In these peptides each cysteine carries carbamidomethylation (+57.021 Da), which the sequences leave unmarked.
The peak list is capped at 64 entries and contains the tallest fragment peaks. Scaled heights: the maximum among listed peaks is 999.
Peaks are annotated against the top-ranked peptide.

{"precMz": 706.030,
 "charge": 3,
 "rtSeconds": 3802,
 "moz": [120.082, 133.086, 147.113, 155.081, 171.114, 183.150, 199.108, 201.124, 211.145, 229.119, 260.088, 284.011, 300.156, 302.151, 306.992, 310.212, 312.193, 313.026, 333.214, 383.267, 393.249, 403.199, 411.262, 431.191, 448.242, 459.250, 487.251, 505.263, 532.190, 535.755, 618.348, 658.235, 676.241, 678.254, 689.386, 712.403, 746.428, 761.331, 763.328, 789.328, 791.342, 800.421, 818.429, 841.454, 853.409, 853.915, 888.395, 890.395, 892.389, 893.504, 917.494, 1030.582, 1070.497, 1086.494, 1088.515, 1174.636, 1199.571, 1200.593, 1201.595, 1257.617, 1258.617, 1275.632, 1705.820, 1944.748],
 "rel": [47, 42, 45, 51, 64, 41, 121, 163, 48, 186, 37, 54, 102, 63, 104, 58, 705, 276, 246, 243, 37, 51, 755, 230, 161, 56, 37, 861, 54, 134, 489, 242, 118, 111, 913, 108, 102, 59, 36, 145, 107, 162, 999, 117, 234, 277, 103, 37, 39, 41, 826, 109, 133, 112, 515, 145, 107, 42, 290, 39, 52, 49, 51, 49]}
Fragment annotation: [(147.11, "y1 +K"), (333.21, "y3 +SV"), (448.24, "y4 +D"), (505.26, "y5 +G"), (618.35, "y6 +L"), (689.39, "y7 +A"), (818.43, "y8 +E"), (917.49, "y9 +V"), (459.25, "y9++"), (1030.58, "y10 +I"), (1174.64, "y12 +SG"), (1086.49, "b10"), (1199.57, "b11 +I"), (487.25, "y5-H2O"), (800.42, "y8-H2O"), (155.08, "internal-PG"), (171.11, "internal-GI"), (201.12, "internal-VE-CO"), (229.12, "internal-VE"), (260.09, "internal-GDS"), (300.16, "internal-VEA"), (302.15, "internal-PGF"), (310.21, "internal-LVP"), (431.19, "internal-PGFE"), (678.25, "internal-PGFECS"), (120.08, "imm(F)")]
Candidate: [Acetyl]-PLVPGFECSGIVEALGDSVK
Match probability: 99%
Share of listed intensity explained: 53%
Backbone bonds with an ion: 10 of 19
Protein: Synaptic vesicle membrane protein VAT-1 homolog-like (VAT1L, Q9HCJ6)
Protein positions: 99-118
Protein's organism: Homo sapiens
Measured neutral mass: 2115.068 Da
Order taken from the database: P1-C8, S9-G10, S18-V19

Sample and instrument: The sample is from Homo sapiens. Fragmentation technique: HCD.